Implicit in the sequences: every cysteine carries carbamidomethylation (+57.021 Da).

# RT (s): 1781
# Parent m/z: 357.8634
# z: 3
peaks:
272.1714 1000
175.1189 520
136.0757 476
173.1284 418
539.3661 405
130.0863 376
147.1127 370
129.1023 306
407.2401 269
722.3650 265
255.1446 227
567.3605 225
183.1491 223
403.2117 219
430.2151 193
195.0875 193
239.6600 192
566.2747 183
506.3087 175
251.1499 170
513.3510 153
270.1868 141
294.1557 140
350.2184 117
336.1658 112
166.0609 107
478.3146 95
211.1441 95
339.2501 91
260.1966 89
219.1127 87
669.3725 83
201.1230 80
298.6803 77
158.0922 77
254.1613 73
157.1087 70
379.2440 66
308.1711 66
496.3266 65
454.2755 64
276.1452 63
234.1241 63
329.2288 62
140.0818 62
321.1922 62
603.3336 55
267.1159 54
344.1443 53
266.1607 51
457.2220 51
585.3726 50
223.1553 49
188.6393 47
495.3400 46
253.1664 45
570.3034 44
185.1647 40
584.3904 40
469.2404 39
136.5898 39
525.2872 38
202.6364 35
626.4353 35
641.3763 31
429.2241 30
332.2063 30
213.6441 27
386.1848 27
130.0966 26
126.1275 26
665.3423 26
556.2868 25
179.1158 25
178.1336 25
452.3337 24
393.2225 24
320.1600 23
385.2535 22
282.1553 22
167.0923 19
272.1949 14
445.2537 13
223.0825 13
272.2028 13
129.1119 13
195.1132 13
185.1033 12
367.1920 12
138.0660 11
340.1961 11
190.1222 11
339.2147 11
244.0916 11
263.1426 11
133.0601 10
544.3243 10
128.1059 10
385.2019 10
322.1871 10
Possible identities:
1. VIHGVYMPR 0.99
Elemental formula: C49H78N14O11S
Calculated monoisotopic mass: 1070.5695 Da
Explained intensity: 45%
Species: Bos taurus
Measured neutral mass: 1070.568 Da
Order not fixed by the main ion series: V1-I2
Annotated peaks:
175.1189: y1 +R
272.1714: y2 +P
136.5898: y2 2+
403.2117: y3 +M
566.2747: y4 +Y
665.3423: y5 +V
722.3650: y6 +G
430.2151: y7 2+ +H
350.2184: b3 +VIH
407.2401: b4 +G
506.3087: b5 +V
669.3725: b6 +Y
157.1087: y1-H2O
158.0922: y1-NH3
254.1613: y2-H2O
255.1446: y2-NH3
385.2019: y3-H2O
386.1848: y3-NH3
332.2063: b3-H2O
185.1647: a2
379.2440: a4
478.3146: a5
641.3763: a6
294.1557: internal HGV
308.1711: internal IHG
320.1600: internal GVY
457.2220: internal HGVY
129.1119: immonium R
136.0757: immonium Y

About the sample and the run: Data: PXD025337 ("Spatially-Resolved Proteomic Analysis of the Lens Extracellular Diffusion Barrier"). Sample: Bos taurus. Laser capture microdissection of three cortical regions; soluble and insoluble fractions prepared; reduction, alkylation, Lys-C/trypsin digestion; LC-MS/MS on Q Exactive Plus. Enzyme used for proteolysis: trypsin. Mass spectrometer Q Exactive Plus, fragmentation HCD.